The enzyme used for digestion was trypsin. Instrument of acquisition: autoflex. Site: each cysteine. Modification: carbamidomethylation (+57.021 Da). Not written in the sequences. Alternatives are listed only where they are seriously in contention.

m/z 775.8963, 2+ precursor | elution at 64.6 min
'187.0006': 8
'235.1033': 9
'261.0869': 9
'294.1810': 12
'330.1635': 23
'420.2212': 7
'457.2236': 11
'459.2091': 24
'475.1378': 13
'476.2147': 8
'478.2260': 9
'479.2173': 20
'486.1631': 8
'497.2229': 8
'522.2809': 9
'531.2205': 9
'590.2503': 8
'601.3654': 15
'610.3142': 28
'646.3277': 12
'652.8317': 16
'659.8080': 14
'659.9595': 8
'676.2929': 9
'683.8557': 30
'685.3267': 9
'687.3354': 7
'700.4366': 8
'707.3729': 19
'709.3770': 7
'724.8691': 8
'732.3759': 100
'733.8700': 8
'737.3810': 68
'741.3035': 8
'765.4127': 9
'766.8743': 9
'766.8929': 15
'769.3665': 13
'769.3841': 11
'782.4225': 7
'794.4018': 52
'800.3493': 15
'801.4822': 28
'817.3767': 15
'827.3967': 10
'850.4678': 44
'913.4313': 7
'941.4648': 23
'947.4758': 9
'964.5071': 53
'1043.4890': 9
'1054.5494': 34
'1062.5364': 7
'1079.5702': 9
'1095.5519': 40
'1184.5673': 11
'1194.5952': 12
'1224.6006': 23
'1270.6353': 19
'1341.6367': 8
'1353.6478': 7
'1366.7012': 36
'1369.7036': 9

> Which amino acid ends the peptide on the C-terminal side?
That is lysine (K).

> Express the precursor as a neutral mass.
Result 1549.778 Da; calc: (m/z − 1.00728) × 2.

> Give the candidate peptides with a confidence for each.
SPPSQLFSSVTSWK
How sure: 99%
Alternative assignments: none close

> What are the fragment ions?
420.2212 is y(3) | 479.2173 is b(5)-H2O | 610.3142 is b(6) | 683.8557 is y(12)++ | 707.3729 is y(6) | 732.3759 is y(13)++ | 766.8929 is p-H2O++ | 794.4018 is y(7) | 827.3967 is b(8)-NH3 | 913.4313 is b(9)-H2O | 941.4648 is y(8) | 1054.5494 is y(9) | 1366.7012 is y(12)

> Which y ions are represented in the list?
y3, y6, y7, y8, y9, y12 and y13.

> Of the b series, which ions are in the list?
b6.

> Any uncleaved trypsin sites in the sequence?
No missed sites.

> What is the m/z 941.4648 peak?
m/z 941.4648 is identified as y(8), representing the last 8 residues (FSSVTSWK), charge 1+.